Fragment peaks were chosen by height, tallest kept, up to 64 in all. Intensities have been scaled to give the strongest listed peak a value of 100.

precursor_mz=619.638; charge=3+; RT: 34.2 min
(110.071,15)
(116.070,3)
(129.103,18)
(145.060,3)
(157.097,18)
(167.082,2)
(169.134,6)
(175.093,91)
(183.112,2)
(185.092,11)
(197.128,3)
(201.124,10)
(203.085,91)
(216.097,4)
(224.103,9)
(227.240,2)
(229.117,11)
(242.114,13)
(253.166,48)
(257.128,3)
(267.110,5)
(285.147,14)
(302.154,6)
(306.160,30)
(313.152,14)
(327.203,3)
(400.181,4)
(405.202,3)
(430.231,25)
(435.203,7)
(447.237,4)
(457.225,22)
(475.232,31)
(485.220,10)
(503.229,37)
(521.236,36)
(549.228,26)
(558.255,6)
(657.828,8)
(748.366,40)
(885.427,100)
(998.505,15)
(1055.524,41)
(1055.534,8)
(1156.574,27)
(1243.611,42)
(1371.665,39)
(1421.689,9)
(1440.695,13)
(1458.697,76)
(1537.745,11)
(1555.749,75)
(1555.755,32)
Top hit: AMVPSGASTGIHEALEMR
Estimated confidence: 99%
Bonds covered: 13 of 17
Ion assignments: y2 (306.160), y3 (435.203), y6 (748.366), y7 (885.427), y8 (998.505), y9 (1055.534), y10 (1156.574), y11 (1243.611), y12++ (657.828), y13 (1371.665), y14 (1458.697), y15 (1555.755), b2 (203.085), b3 (302.154), y14-H2O (1440.695), y15-H2O (1537.745), a2 (175.093), int. SG (145.060), int. PS-CO (157.097), int. PS-H2O (167.082), int. VP-CO (169.134), int. PS (185.092), int. VP (197.128), int. SGA (216.097), int. PSG-H2O (224.103), int. PSG (242.114), int. HE (267.110), int. PSGA (313.152), int. PSGAS (400.181), immonium H (110.071)

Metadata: The protease used was trypsin.